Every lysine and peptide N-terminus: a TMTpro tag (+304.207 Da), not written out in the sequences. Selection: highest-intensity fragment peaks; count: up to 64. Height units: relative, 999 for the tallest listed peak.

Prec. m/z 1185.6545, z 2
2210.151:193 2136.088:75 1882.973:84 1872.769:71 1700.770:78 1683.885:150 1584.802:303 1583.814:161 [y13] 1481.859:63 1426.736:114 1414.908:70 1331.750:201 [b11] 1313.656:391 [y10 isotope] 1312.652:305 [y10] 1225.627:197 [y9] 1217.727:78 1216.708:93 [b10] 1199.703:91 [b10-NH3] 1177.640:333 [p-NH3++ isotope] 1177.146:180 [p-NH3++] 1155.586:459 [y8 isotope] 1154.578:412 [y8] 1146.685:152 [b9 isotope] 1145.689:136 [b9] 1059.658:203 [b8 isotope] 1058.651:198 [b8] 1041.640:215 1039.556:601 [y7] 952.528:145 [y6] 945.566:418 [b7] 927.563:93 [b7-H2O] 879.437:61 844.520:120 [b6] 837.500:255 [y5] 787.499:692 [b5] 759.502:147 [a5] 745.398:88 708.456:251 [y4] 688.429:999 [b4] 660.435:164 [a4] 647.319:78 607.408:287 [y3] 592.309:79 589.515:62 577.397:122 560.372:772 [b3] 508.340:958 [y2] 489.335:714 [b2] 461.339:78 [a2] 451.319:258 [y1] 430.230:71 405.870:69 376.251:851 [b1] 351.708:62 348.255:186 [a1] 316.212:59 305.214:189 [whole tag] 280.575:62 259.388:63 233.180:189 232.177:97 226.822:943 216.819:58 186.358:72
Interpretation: AIAQVGTISAN[Deamidated]SDETVGK (99%)
Modified residues: deamidation on N11
Chemical formula: C89[13C]14H174N22[15N]4O36
Theoretical neutral mass: 2369.2935 Da
Precursor error: +0.4 ppm
Matched intensity: 76%
Cleavages seen: 17 of 17
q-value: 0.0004
Neutral mass: 2369.294 Da
Order not shown by the fragments: none

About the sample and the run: Protein digestion was performed with trypsin. Instrument used: Orbitrap Fusion Lumos.